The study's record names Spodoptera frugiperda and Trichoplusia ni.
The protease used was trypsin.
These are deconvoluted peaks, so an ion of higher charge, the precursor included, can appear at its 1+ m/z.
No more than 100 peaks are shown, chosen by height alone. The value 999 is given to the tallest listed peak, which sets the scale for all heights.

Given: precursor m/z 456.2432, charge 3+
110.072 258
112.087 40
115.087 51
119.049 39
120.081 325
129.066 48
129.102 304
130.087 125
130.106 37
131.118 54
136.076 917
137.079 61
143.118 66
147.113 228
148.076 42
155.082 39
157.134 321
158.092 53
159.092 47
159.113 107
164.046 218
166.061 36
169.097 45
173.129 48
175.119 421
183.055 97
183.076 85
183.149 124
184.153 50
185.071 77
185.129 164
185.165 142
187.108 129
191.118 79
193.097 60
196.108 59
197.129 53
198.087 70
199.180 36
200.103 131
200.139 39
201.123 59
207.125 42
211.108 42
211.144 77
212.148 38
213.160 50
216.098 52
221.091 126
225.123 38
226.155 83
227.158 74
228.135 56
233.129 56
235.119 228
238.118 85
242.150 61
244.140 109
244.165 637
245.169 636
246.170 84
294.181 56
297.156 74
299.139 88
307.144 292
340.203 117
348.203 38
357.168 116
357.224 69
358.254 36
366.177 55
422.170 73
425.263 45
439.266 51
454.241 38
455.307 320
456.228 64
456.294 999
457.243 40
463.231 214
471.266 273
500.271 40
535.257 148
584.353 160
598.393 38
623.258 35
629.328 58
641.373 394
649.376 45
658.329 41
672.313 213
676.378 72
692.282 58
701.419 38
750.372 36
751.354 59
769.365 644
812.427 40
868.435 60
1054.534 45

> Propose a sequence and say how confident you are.
IAQSVVPHLDC(cam)K
Est. probability: 0.99
Close rivals: -

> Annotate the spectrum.
  110.07 Imm-H
  129.10 y1-H2O
  130.09 y1-NH3
  130.11 y1-H2O M+1
  147.11 y1
  157.13 a2
  185.13 b2
  307.14 y2
  348.20 int. PHL
  366.18 int. HLD
  422.17 y3
  463.23 int. PHLD
  535.26 y4
  623.26 int. PHLDC(cam)
  672.31 y5
  751.35 y6-H2O
  769.37 y6
  868.44 y7
  1054.53 y9

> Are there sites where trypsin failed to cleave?
No missed cleavages.